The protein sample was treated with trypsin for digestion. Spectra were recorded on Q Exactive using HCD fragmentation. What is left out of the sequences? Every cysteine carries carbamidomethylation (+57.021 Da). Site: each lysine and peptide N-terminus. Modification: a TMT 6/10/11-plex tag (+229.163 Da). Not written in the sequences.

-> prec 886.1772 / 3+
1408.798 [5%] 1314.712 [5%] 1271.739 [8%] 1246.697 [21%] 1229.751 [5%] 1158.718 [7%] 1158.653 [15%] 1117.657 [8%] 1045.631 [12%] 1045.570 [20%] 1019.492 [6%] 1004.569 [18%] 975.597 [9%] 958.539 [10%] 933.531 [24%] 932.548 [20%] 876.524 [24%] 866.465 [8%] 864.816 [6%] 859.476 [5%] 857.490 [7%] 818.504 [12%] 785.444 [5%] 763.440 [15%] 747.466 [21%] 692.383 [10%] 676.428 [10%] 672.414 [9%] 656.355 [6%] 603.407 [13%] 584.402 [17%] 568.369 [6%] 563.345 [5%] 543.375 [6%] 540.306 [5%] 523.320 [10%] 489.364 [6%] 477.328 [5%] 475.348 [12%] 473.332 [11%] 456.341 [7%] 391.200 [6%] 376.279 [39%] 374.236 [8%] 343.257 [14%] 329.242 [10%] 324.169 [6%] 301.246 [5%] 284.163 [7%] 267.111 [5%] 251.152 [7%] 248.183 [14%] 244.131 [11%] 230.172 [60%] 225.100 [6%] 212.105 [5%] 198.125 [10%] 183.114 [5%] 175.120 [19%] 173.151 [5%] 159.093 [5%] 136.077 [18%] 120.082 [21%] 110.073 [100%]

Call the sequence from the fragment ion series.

The precursor ion at m/z 886.1772 carries charge 3+, so its neutral mass is 2655.510 Da.

y-ion ladder, read starting at the C-terminus, from H2O plus a proton (19.018):
y1 376.279: +357.261 = K(+229.16)
y2 475.348: +99.069 = V
y? 603.407: +128.059 = a gap (could be Q, or A + G, in either order)
y? 763.440: +160.033 = C(+57.02)
y? 876.524: +113.084 = L/I
y? 975.597: +99.073 = V
y? 1314.712: +339.115 = unidentified residues
Taking the last y ion from MH+ leaves 1341.81 = unidentified residues

Starting from a proton (1.007), the b series reads from the N-terminus:
b1 329.242: +328.235 = V with the terminal +229.16
b3 563.345: +234.103 = a gap (could be A + Y, or F + S, or H + P, in either order)
b4 676.428: +113.083 = L/I
b5 747.466: +71.038 = A
b6 818.504: +71.038 = A
b7 932.548: +114.044 = N
b8 1045.631: +113.083 = L/I
b9 1158.718: +113.087 = L/I
b10 1229.751: +71.033 = A

From b 1229.751, y 1314.712 and the neutral mass: 113.06 = L/I

Putting the steps together: V<234.103>LAANLLAL<339.115>VLC<128.059>VK. This is not a full sequence. Leu and Ile weigh the same, so both are written L.

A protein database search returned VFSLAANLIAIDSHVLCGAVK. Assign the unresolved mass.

FS accounts for the 234.103 gap (calc. 234.100).
DSH accounts for the 339.115 gap (calc. 339.118).
GA accounts for the 128.059 gap (calc. 128.059).
The peptide's calculated mass is 2655.519 Da.

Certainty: near certain
Ions assigned: 110.07: Imm-H | 230.17: tag ion | 376.28: y1 | 876.52: y6 | 120.08: Imm-F | 747.47: b5 | 932.55: b7 | 763.44: y5 | 603.41: y4 | 1045.63: b8 | 818.50: b6 | 475.35: y2 | 329.24: b1 | 676.43: b4 | 975.60: y7 | 1158.72: b9 | 225.10: int(SH) | 324.17: int(SHV) | 1314.71: y10 | 301.25: a1 | 563.35: b3 | 1229.75: b10